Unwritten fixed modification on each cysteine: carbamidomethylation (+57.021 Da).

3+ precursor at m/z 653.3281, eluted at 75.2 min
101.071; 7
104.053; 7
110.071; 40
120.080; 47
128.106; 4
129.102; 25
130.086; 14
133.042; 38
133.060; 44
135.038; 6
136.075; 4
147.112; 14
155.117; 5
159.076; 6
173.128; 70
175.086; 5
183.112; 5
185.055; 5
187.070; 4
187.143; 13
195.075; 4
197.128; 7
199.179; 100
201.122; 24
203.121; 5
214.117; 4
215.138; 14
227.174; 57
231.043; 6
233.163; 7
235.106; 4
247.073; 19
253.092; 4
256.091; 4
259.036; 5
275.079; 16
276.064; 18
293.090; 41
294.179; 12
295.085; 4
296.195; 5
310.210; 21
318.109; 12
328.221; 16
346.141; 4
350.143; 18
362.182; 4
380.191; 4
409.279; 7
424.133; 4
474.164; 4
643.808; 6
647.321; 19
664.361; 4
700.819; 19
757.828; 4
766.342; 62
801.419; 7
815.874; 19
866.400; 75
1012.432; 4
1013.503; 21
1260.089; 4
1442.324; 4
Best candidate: LLTVMDASNPDHIEQFK, probability 0.99
Formula: C86H136N22O28S | Theoretical neutral mass: 1956.9615 Da | Bond coverage: 9 of 16 | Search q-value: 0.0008 | Observed mass: 1956.962 Da | Stretches of unproven order: D6-N9, P10-D11, I13-Q15
Assignments: 147.11 -> y1 +K, 294.18 -> y2 +F, 664.36 -> y5 +IEQ, 801.42 -> y6 +H, 1013.50 -> y8 +PD, 700.82 -> y12²⁺, 766.34 -> y13²⁺ +M, 815.87 -> y14²⁺ +V, 866.40 -> y15²⁺ +T, 227.17 -> b2 +LL, 328.22 -> b3 +T, 129.10 -> y1-H2O, 130.09 -> y1-NH3, 757.83 -> y13-NH3²⁺, 310.21 -> b3-H2O, 409.28 -> b4-H2O, 199.18 -> a2, 647.32 -> precursor-H2O³⁺, 159.08 -> internal AS, 173.13 -> internal TV-CO, 183.11 -> internal TV-H2O, 187.07 -> internal DA, 187.14 -> internal LT-CO, 197.13 -> internal LT-H2O, 201.12 -> internal TV, 215.14 -> internal LT, 247.07 -> internal MD, 253.09 -> internal DH, 318.11 -> internal MDA, 346.14 -> internal VMD, 350.14 -> internal PDH, 362.18 -> internal HIE-H2O, 380.19 -> internal HIE, 101.07 -> imm. Q, 104.05 -> imm. M, 110.07 -> imm. H, 120.08 -> imm. F

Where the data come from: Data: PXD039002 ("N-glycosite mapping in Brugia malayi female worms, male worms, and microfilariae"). The sample was taken from Brugia malayi. Sample details: material: whole worms; time: adult female; treatment: PNGase F deglycosylation in 18O water; extract: total tryptic peptides (no enrichment). The proteins had been digested by trypsin. Instrument used: Q Exactive. Fragmentation used: HCD.